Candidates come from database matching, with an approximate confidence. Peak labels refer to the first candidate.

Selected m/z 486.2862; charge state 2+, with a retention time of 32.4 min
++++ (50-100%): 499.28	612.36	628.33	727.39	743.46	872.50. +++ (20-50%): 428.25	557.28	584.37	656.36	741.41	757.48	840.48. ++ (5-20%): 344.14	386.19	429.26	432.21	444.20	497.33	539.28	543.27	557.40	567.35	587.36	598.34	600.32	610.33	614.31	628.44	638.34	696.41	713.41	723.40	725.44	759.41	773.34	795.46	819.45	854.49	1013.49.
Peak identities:
y(5)+: 557.40
y(6)+ +A: 628.44
y(7)+ +D: 743.46
y(8)+ +E: 872.50
b(3)+ +VED: 344.14
b(5)+ +AK: 543.27
b(6)+ +I: 656.36
b(7)+ +A: 727.39
b(8)+ +I: 840.48
y(8)-H2O+: 854.49
y(8)-NH3++: 428.25
b(6)-H2O+: 638.34
internal-EDAK: 444.20
Proposed peptide: VEDAKIAIL, confident, 99%
Elemental formula: C44H78N10O14; Error: -12.4 ppm; Matched intensity: 49%; Backbone bonds with an ion: 8 of 8; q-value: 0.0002; Source protein: T-complex protein 1 subunit epsilon (CCT5, P48643); Location: 243-251; Species: Homo sapiens; Precursor neutral mass: 970.558 Da; Residues whose order the peaks leave open: none

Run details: The sample comes from Homo sapiens. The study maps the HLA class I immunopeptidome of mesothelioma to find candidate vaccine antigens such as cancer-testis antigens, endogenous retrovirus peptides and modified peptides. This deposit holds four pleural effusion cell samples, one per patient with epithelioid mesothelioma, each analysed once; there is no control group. Recorded for this sample: material: pleural effusion cells; clinical group: epithelioid malignant pleural mesothelioma; extract: HLA class I peptides (W6/32 immunoprecipitation). Measurement was carried out with no protease digestion. The data come from Bruker Daltonics timsTOF series.